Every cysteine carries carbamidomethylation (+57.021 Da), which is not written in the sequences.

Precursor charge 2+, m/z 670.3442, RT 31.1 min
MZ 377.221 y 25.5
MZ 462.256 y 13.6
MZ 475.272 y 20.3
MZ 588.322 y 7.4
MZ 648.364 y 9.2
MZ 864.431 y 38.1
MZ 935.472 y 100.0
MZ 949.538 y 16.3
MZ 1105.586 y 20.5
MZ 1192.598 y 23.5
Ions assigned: 462.26 [y(4)], 648.36 [y(6)], 864.43 [y(8)], 935.47 [y(9)], 1105.59 [y(11)], 1192.60 [y(12)]
Proposed peptide: FSGIASESVVSEK [99%]
PTMs: none | Chemical formula: C58H94N14O22 | Theoretical neutral mass: 1338.6667 Da | Matched intensity: 75% | Measured neutral mass: 1338.674 Da | Residues the ladder does not order: G3-I4, S6-E7, S8-V9, V10-K13

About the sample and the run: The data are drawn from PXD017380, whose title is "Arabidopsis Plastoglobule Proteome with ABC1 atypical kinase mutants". Material from Arabidopsis thaliana was analysed. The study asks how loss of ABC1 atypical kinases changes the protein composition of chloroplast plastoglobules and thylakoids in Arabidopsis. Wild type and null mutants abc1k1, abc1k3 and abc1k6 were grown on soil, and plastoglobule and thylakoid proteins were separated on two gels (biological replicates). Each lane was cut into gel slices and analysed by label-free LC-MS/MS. Sample conditions: strain: Col-0; time: 2.5 weeks growth; medium: soil, 16 hour photoperiod. Peptides were produced with trypsin as the protease. Source instrument: Q Exactive.